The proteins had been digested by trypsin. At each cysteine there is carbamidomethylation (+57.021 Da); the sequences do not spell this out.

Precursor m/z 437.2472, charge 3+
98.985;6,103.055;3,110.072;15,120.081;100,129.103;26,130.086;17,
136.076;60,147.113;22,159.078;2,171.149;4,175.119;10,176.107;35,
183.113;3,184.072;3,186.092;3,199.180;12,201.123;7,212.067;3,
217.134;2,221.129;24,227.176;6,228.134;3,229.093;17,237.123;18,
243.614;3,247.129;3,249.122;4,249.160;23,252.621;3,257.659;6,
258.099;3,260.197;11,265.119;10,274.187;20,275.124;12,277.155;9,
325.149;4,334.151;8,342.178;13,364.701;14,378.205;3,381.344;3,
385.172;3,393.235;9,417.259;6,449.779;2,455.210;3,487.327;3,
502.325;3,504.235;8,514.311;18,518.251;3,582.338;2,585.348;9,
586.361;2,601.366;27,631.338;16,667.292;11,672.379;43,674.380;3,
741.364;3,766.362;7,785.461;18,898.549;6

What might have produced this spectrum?
#1 FTYLISAPNKR: confident, 99%

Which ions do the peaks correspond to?
120.08 [imm F], 136.08 [imm Y], 159.08 [int. SA], 175.12 [y1], 183.11 [int. IS-H2O], 199.18 [int. LI-CO], 201.12 [int. IS], 221.13 [a2], 227.18 [int. LI], 237.12 [int. TY-CO], 249.12 [b2], 249.16 [int. YL-CO], 257.66 [y4++], 265.12 [int. TY], 277.16 [int. YL], 378.21 [int. TYL], 393.24 [y7++], 417.26 [y3], 449.78 [y8++], 514.31 [y4], 585.35 [y5], 672.38 [y6], 785.46 [y7], 898.55 [y8]